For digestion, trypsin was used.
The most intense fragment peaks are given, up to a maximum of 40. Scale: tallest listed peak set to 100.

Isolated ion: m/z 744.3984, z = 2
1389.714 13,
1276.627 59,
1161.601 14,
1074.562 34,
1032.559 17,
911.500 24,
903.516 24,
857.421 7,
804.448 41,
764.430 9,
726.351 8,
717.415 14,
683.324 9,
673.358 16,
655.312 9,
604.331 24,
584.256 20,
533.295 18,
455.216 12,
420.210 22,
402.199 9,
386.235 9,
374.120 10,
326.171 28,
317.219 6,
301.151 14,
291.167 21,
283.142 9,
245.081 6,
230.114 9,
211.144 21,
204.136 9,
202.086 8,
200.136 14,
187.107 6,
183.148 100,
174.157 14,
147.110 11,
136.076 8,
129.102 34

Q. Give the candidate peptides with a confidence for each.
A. VSNIYFNYAVVAK, 99%

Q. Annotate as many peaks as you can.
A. 317.219 is y3+, 764.430 is y7+, 911.500 is y8+, 1074.562 is y9+, 187.107 is b2+, 301.151 is b3+, 129.102 is y1-H2O+, 283.142 is b3-H2O+, 136.076 is imm(Y)

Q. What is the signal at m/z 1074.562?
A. m/z 1074.562 is due to y9+, that is, the last 9 residues (YFNYAVVAK), charge 1+.